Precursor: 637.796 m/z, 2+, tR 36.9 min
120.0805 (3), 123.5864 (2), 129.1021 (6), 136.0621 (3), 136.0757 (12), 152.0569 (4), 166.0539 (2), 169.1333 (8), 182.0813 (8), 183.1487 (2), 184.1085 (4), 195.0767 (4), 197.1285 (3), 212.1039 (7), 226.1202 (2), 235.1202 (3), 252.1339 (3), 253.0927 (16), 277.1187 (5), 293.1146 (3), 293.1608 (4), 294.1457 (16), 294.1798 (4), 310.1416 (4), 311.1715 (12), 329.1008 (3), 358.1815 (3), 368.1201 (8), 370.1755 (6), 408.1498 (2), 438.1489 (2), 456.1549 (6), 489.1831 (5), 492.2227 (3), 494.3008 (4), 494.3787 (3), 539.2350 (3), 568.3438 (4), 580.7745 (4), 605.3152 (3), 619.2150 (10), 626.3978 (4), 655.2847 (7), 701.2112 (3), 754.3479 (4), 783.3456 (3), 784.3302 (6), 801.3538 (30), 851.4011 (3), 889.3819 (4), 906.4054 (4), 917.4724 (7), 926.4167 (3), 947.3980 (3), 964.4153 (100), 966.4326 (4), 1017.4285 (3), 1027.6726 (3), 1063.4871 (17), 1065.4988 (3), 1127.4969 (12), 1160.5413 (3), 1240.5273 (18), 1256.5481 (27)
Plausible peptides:
1. NPVYGRYDQY, very strong, 99%
PTMs: none | Formula: C58H79N15O18 | Calculated mass: 1273.5728 Da | Matched intensity: 53% | Protein: DNA replication licensing factor MCM3 (MCM3, P25205) | Location: 453-462 | Taxon: Homo sapiens | Observed mass: 1273.577 Da | Order taken from the database: G5-D8
Fragment assignments: y7 964.4153 | y6 801.3538 | y8 1063.4871 | b3-NH3 294.1457 | imm(Y) 136.0757 | b3 311.1715 | y1 182.0813 | PV-CO internal 169.1333 | b2 212.1039 | y6-NH3 784.3302 | b3-H2O 293.1608 | a2 184.1085 | b2-NH3 195.0767 | y9^2 580.7745 | y2 310.1416 | y2-NH3 293.1146 | y9 1160.5413 | y7-NH3 947.3980 | PV internal 197.1285 | GRYD internal 492.2227 | y6-H2O 783.3456

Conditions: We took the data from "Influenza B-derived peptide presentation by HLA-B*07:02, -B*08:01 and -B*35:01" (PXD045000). Species of origin: Homo sapiens. The sample: strain: C1R.B*35:01; material: B-lymphoblastoid cells; genotype: transfected with HLA-B*35:01; treatment: uninfected; extract: HLA class I peptides immunopurified with W6/32 antibody; fraction: pool 3. The peptides were not produced by a protease digestion step. Instrument: Q Exactive.